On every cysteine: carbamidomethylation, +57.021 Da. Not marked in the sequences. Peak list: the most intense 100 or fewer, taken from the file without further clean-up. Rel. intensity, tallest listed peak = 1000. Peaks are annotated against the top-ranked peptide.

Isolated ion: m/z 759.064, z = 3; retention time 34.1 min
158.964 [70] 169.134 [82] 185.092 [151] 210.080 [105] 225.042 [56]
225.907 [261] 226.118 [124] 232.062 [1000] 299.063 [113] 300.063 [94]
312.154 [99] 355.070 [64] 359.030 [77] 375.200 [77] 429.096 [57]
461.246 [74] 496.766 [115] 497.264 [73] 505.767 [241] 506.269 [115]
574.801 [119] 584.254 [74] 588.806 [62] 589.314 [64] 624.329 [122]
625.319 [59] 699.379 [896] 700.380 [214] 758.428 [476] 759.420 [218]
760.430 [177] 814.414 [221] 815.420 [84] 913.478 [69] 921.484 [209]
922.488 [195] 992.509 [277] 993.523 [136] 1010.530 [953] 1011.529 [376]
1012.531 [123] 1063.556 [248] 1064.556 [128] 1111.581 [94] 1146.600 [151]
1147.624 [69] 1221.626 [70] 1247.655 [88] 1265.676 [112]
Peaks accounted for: 226.118 [internal-PQ], 312.154 [internal-PVD], 375.200 [y3], 461.246 [b7²⁺], 496.766 [b8²⁺], 497.264 [b8²⁺ 13C], 505.767 [y9²⁺], 506.269 [y9²⁺ 13C], 624.329 [b11-H2O²⁺], 699.379 [y6], 700.380 [y6 13C], 814.414 [y7], 815.420 [y7 13C], 913.478 [y8], 921.484 [b7], 922.488 [b7 13C], 1010.530 [y9], 1011.529 [y9 13C], 1012.531 [y9 13C2], 1063.556 [b9], 1064.556 [b9 13C], 1111.581 [y10], 1146.600 [b10-H2O], 1247.655 [b11-H2O]
Call: RPIYLDYAATTPVDPQVAER
ID confidence: probable
Modified residues: none | Elemental formula: C102H159N27O32 | Explained intensity: 56% | Backbone bonds with an ion: 9 of 19 | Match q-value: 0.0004 | Stretches of unproven order: R1-Y7, P15-V17, A18-R20

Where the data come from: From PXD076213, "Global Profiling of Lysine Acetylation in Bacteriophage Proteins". Digested with trypsin. MS instrument: Q Exactive HF | fragmentation: HCD.